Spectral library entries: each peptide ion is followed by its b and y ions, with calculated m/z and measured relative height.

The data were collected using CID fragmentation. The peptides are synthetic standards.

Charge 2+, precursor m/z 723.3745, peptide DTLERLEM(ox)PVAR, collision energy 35
217.082:3 [b2] / 246.156:32 [y2] / 330.166:8 [b3] / 345.224:6 [y3] / 416.223:6 [y7²⁺] / 429.222:5 [b7²⁺]
442.277:73 [y4] / 459.209:8 [b4] / 494.274:109 [y8²⁺] / 502.740:11 [b8²⁺] / 551.266:17 [b9²⁺] / 589.313:216 [y5]
600.800:50 [b10²⁺] / 615.310:75 [b5] / 615.337:75 [y10²⁺] / 636.319:26 [b11²⁺] / 665.861:999 [y11²⁺] / 718.355:1 [y6]
728.394:14 [b6] / 831.439:50 [y7] / 857.436:269 [b7] / 987.540:20 [y8] / 1004.472:132 [b8] / 1101.525:10 [b9]
1116.583:10 [y9] / 1200.593:37 [b10] / 1229.667:2 [y10] / 1271.630:56 [b11]

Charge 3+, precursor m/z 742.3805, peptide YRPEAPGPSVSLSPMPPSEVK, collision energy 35
246.181:14 [y2] / 273.637:1 [b4²⁺] / 280.158:1 [y5²⁺] / 320.172:8 [b2] / 328.684:23 [y6²⁺] / 375.224:4 [y3]
394.205:4 [y7²⁺] / 417.224:1 [b3] / 434.719:4 [b8²⁺] / 442.731:102 [y8²⁺] / 462.256:6 [y4] / 478.235:10 [b9²⁺]
486.247:80 [y9²⁺] / 527.769:41 [b10²⁺] / 542.789:8 [y10²⁺] / 546.267:10 [b4] / 559.309:19 [y5] / 571.285:91 [b11²⁺]
586.305:11 [y11²⁺] / 617.304:68 [b5] / 627.828:351 [b12²⁺] / 635.839:6 [y12²⁺] / 656.361:279 [y6] / 671.344:999 [b13²⁺]
679.355:3 [y13²⁺] / 714.357:10 [b6] / 719.870:23 [b14²⁺] / 727.882:15 [y14²⁺] / 756.392:1 [y15²⁺] / 771.378:25 [b7]
785.390:340 [b15²⁺] / 787.402:37 [y7] / 804.919:63 [y16²⁺] / 833.917:15 [b16²⁺] / 840.437:4 [y17²⁺] / 868.431:2 [b8]
882.443:3 [b17²⁺] / 884.455:600 [y8] / 953.485:38 [y19²⁺] / 955.463:13 [b9] / 971.487:394 [y9] / 1031.536:18 [y20²⁺]
1054.532:37 [b10] / 1084.571:41 [y10] / 1141.564:31 [b11] / 1171.603:42 [y11] / 1254.648:41 [b12] / 1270.671:2 [y12]
1341.680:57 [b13] / 1357.703:1 [y13] / 1454.756:1 [y14] / 1511.777:1 [y15] / 1569.773:7 [b15] / 1763.879:1 [b17]

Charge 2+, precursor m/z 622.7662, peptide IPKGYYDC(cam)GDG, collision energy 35
191.066:12 [y2] / 211.144:13 [b2] / 248.088:13 [y3] / 280.166:1 [b5²⁺] / 339.239:35 [b3] / 396.261:14 [b4]
408.118:183 [y4] / 419.211:8 [b7²⁺] / 499.226:51 [b8²⁺] / 523.145:92 [y5] / 527.737:48 [b9²⁺] / 559.324:114 [b5]
566.224:492 [y10²⁺] / 585.250:999 [b10²⁺] / 686.209:92 [y6] / 722.387:200 [b6] / 837.414:375 [b7] / 849.272:14 [y7]
906.293:67 [y8] / 997.445:109 [b8] / 1034.388:79 [y9] / 1054.466:65 [b9] / 1131.441:150 [y10] / 1169.493:2 [b10]

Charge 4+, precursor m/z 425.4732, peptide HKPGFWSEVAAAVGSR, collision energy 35
160.090:1 [y3²⁺] / 175.119:11 [y1] / 182.111:1 [b3²⁺] / 209.624:82 [y4²⁺] / 245.143:51 [y5²⁺] / 251.799:1 [b6³⁺]
262.151:41 [y2] / 266.161:2 [b2] / 280.661:59 [y6²⁺] / 280.810:59 [b7³⁺] / 284.156:7 [b5²⁺] / 316.180:24 [y7²⁺]
319.172:708 [y3] / 356.847:16 [b9³⁺] / 363.214:10 [b3] / 365.714:9 [y8²⁺] / 377.195:8 [b6²⁺] / 380.526:119 [b10³⁺]
404.205:259 [b11³⁺] / 418.241:240 [y4] / 420.235:3 [b4] / 430.235:2 [y9²⁺] / 460.907:999 [b13³⁺] / 473.751:5 [y10²⁺]
479.914:46 [b14³⁺] / 485.233:24 [b8²⁺] / 489.278:106 [y5] / 508.925:28 [b15³⁺] / 521.276:5 [y15³⁺] / 534.767:111 [b9²⁺]
560.315:39 [y6] / 566.791:5 [y11²⁺] / 567.304:15 [b5] / 570.285:335 [b10²⁺] / 605.804:617 [b11²⁺] / 631.352:10 [y7]
640.325:8 [y12²⁺] / 641.322:959 [b12²⁺] / 717.362:2 [y14²⁺] / 719.367:2 [b14²⁺] / 730.421:1 [y8] / 753.383:4 [b6]
762.883:1 [b15²⁺] / 781.410:1 [y15²⁺] / 840.415:1 [b7] / 859.463:1 [y9]

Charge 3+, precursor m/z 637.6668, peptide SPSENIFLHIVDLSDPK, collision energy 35
185.092:4 [b2] / 244.166:341 [y2] / 272.124:1 [b3] / 359.193:16 [y3] / 401.167:23 [b4] / 446.225:3 [y4]
512.277:44 [y9²⁺] / 513.256:149 [b9²⁺] / 515.210:11 [b5] / 559.309:37 [y5] / 568.819:23 [y10²⁺] / 569.798:161 [b10²⁺]
619.332:47 [b11²⁺] / 628.294:37 [b6] / 674.336:58 [y6] / 676.846:185 [b12²⁺] / 698.895:37 [y12²⁺] / 733.388:192 [b13²⁺]
755.917:185 [y13²⁺] / 773.404:116 [y7] / 775.362:16 [b7] / 776.904:65 [b14²⁺] / 820.438:64 [y14²⁺] / 834.417:999 [b15²⁺]
863.954:317 [y15²⁺] / 882.944:8 [b16²⁺] / 886.488:80 [y8] / 888.446:27 [b8] / 912.481:9 [y16²⁺] / 1023.547:20 [y9]
1025.505:16 [b9] / 1138.589:16 [b10] / 1237.658:74 [b11] / 1283.699:3 [y11] / 1352.684:7 [b12] / 1396.783:7 [y12]
1465.769:14 [b13]